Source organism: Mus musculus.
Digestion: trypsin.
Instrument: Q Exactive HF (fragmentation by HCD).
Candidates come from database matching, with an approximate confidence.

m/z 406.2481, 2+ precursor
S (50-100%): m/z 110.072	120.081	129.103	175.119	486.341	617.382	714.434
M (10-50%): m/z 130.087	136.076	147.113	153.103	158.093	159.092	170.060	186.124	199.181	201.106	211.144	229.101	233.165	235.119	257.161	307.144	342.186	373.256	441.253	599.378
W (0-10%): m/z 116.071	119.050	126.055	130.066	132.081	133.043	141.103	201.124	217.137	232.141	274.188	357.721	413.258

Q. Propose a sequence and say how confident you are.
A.
#1 PPMIVVR [0.99]

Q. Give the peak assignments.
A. y1-NH3+ (158.093), y1+ (175.119), y2-NH3+ (257.161), y2+ (274.188), int(PMI) (342.186), y6++ (357.721), y3+ (373.256), int(PMIV) (441.253), y4+ (486.341), y5+ (617.382), y6+ (714.434)